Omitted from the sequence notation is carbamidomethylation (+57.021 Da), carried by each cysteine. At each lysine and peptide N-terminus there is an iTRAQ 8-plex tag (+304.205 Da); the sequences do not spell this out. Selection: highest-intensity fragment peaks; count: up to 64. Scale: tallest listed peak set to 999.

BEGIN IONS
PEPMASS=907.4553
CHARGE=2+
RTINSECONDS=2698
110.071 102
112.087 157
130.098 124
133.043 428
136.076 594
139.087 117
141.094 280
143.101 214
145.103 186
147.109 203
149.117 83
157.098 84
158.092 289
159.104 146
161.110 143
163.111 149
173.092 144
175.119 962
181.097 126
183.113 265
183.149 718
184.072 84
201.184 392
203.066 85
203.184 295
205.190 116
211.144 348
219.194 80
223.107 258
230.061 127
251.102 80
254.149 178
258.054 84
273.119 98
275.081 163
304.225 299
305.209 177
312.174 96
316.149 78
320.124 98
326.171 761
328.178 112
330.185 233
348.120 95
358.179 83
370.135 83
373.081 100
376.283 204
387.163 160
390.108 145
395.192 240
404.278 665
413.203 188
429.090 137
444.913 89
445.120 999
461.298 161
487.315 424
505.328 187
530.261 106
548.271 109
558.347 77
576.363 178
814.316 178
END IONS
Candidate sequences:
1. VTAVPLDSYCNDR (90%)
Modified residues: only the fixed ones
Elemental formula: C70[13C]7H124N21[15N]O26S
Matched intensity: 41%
Backbone bonds with an ion: 5 of 12
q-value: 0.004
Order taken from the database: V4-D7, S8-D12
Fragment assignments: 175.119 is y1, 326.171 is int(PLD), 404.278 is b1, 136.076 is Y immonium, 133.043 is C(cam) immonium, 487.315 is b2-H2O, 158.092 is y1-NH3, 376.283 is a1, 413.203 is int(PLDS), 505.328 is b2, 576.363 is b3, 814.316 is y6, 305.209 is whole tag, 387.163 is y3-NH3, 112.087 is R-NH3 immonium, 390.108 is int(CND), 273.119 is y2-NH3, 316.149 is int(LDS), 558.347 is b3-H2O

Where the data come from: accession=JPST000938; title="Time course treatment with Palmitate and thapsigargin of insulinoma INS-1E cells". The sample is from Rattus rattus. The sample: material: INS-1E insulinoma cells; strain: INS-1E. Digest: trypsin. Instrument = LTQ Orbitrap Velos; fragmentation = HCD.